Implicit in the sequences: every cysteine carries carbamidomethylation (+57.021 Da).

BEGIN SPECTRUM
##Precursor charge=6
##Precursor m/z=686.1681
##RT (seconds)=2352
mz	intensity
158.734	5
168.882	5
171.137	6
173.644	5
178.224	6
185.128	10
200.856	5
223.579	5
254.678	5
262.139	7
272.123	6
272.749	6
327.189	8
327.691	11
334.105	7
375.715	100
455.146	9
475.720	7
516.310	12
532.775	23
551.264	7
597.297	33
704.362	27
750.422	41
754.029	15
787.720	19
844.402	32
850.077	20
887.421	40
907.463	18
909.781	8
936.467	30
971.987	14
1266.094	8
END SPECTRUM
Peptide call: LRVITHEDGTEGVLSDGDHVEVGDQLM[Oxidation]EGAADPHEVLR (low, 60%); other (low, 40%)
Measured neutral mass: 4110.965 Da
Fragment ions:
516.31 y4
327.19 y5²⁺
750.42 y6
375.72 y6²⁺
532.78 y10²⁺
597.30 y11²⁺
704.36 b13²⁺
754.03 b21³⁺
1266.09 b24²⁺
844.40 b24³⁺
272.12 int(VGD)
334.11 int(M[Oxidation]EG)

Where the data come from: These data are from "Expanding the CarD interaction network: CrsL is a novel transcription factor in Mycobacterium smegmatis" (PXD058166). Sample species: Mycolicibacterium smegmatis. Sample conditions: material: cells; genotype: CarD-FLAG; treatment: anhydrotetracycline induction; dose: 1 ng/mL anhydrotetracycline; time: exponential phase (6 h); medium: Middlebrook 7H9 with 0.2% glycerol and 0.05% Tween 80; extract: anti-FLAG immunoprecipitation eluate. Enzymatic digestion was performed using trypsin. Acquisition details: instrument Orbitrap Fusion Lumos, fragmentation HCD.